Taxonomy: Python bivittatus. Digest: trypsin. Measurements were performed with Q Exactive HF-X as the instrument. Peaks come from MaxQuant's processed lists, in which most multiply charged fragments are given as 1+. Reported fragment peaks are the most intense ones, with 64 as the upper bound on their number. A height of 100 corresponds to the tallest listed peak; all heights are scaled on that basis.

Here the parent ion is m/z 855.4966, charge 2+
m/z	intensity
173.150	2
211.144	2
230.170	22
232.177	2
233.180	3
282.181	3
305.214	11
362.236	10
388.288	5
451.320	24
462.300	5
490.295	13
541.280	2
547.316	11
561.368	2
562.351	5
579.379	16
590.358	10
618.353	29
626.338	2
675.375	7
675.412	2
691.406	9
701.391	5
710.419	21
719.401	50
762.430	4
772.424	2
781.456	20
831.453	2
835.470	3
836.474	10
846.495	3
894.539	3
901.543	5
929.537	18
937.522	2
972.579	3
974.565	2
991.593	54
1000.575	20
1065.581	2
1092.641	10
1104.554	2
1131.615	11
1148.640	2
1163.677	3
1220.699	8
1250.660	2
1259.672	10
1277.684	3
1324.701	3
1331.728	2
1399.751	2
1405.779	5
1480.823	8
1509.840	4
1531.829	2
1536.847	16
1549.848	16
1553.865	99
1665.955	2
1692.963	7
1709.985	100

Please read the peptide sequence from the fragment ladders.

The uncharged mass of the precursor at m/z 855.4966 (2+) is 1708.979 Da.

y series from the C-terminal end, starting value H2O + H+ (19.018):
y1 451.320: +432.302 = K(+304.21)
y2 579.379: +128.059 = Q
y3 710.419: +131.040 = M
y4 781.456: +71.037 = A
y5 894.539: +113.083 = L/I
y6 991.593: +97.054 = P
y7 1092.641: +101.048 = T
y8 1163.677: +71.036 = A
y9 1220.699: +57.022 = G
Gap between the last y ion and the whole peptide (MH+): 489.29 = perhaps A + N, or G + Q, after taking off the terminal +304.21 (order unknown)

b series, reading in from the N-terminus, initial value a proton (1.007):
b1 362.236: +361.229 = G with the terminal +304.21
b2 490.295: +128.059 = Q
b3 547.316: +57.021 = G
b4 618.353: +71.037 = A
b5 719.401: +101.048 = T
b7 929.537: +210.136 = perhaps L/I + P (order unknown)
b8 1000.575: +71.038 = A
b9 1131.615: +131.040 = M
b10 1259.672: +128.057 = Q
What is left from the last b ion to MH+ less water: 432.30 = K(+304.21)

This spectrum was matched to (tmtpro)-GQGATPLAMQK(tmtpro), which has a computed mass of 1708.979 Da. Note that the steps do not separate L from I.

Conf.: confident, 99%
Ion assignments: internal PL 211.144 | internal PLA 282.181 | cleaved tag 305.214 | b1+ 362.236 | y1+ 451.320 | a2+ 462.300 | b2+ 490.295 | internal PLAMQ 541.280 | b3+ 547.316 | y2-H2O+ 561.368 | y2-NH3+ 562.351 | y2+ 579.379 | a4+ 590.358 | b4+ 618.353 | a5+ 691.406 | b5-H2O+ 701.391 | y3+ 710.419 | b5+ 719.401 | y4+ 781.456 | precursor-H2O++ 846.495 | y5+ 894.539 | a7+ 901.543 | b7+ 929.537 | a8+ 972.579 | y6-NH3+ 974.565 | y6+ 991.593 | b8+ 1000.575 | y7+ 1092.641 | b9+ 1131.615 | y8+ 1163.677 | y9+ 1220.699 | b10+ 1259.672 | y10-NH3+ 1331.728 | precursor+ 1709.985